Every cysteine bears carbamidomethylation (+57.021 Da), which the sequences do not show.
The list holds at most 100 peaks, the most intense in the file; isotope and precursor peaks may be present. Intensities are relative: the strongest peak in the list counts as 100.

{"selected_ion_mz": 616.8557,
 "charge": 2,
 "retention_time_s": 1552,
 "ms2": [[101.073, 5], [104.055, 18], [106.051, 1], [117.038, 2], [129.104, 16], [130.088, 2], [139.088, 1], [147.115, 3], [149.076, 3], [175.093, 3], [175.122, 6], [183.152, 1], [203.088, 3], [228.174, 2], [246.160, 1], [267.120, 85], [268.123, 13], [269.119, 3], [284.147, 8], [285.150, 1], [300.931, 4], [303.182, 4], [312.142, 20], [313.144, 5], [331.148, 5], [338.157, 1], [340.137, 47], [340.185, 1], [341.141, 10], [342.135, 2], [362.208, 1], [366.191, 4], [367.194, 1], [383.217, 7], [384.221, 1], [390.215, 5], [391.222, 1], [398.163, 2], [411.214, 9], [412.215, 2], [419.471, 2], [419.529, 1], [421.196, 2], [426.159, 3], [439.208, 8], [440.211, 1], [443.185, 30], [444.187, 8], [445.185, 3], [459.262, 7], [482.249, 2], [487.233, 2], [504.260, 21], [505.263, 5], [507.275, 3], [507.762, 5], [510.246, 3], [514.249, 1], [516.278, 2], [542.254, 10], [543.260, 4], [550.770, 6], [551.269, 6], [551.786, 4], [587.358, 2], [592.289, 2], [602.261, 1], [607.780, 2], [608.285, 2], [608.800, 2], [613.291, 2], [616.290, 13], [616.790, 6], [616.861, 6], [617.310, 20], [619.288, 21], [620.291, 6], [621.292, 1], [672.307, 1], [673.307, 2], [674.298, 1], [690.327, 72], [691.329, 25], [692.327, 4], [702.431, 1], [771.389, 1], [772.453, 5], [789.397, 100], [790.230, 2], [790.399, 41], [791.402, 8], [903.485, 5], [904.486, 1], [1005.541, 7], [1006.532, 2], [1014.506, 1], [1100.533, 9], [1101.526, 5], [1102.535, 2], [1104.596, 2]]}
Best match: unidentified
Observed mass: 1231.697 Da

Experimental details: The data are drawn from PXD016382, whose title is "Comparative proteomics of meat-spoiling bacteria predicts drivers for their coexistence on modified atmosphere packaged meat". Experimental condition: material: bacterial cells; medium: meat simulation medium; time: exponential growth phase. The digesting enzyme was trypsin. Spectra from Q Exactive HF-X, fragmentation method HCD.